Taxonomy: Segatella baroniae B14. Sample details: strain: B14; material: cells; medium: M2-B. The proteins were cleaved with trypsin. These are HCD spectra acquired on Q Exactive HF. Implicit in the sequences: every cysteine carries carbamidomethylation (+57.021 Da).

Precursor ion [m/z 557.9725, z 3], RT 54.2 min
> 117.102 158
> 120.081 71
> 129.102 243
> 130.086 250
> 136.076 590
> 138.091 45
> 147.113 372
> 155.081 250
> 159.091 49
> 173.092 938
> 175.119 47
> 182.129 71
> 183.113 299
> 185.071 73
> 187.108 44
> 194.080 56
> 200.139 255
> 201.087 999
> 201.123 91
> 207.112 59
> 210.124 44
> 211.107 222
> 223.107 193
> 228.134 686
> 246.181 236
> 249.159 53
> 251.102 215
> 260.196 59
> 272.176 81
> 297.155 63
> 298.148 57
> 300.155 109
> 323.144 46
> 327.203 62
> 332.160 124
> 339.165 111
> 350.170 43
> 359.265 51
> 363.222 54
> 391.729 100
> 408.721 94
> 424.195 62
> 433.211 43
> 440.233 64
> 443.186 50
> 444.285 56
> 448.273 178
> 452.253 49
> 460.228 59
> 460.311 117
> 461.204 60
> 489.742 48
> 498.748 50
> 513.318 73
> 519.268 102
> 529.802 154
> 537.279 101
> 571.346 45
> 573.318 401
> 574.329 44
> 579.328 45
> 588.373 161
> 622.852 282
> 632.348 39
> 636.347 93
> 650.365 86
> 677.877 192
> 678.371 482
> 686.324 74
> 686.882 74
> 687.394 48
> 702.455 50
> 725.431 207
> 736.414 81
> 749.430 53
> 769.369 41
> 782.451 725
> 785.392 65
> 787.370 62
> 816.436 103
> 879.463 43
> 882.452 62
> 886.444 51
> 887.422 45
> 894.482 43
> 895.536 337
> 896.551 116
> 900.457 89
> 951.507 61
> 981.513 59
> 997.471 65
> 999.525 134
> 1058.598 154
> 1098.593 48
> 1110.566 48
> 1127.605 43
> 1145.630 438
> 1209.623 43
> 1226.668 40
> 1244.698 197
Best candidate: AEVQVSYLGHQTIVK (confident, 99%)
Theoretical neutral mass: 1670.8992 Da
Share of listed intensity explained: 68%
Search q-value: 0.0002
From protein: TonB-dependent receptor (PBR_1563, D8DTX7)
Position in protein: 73-87
Measured neutral mass: 1670.896 Da
Residues the ladder does not order: A1-E2
Fragment annotation: {"129.102": "y(1)-18", "130.086": "y(1)-17", "136.076": "immonium Y", "147.113": "y(1)", "173.092": "a(2)", "187.108": "int(VS)", "200.139": "int(VQ-28)", "201.087": "b(2)", "223.107": "int(SY-28)", "228.134": "int(VQ)", "246.181": "y(2)", "251.102": "int(SY)", "300.155": "b(3)", "323.144": "int(GHQ)", "327.203": "int(VQV)", "332.160": "int(VSY-18)", "350.170": "int(VSY)", "359.265": "y(3)", "363.222": "y(6)(2+)", "391.729": "y(7)(2+)", "424.195": "int(GHQT)", "448.273": "y(8)(2+)", "460.311": "y(4)", "529.802": "y(9)(2+)", "571.346": "y(5)-17", "573.318": "y(10)(2+)", "588.373": "y(5)", "622.852": "y(11)(2+)", "677.877": "y(12)-18(2+)", "678.371": "y(12)-17(2+)", "686.882": "y(12)(2+)", "725.431": "y(6)", "736.414": "y(13)(2+)", "782.451": "y(7)", "895.536": "y(8)", "1058.598": "y(9)", "1145.630": "y(10)", "1244.698": "y(11)"}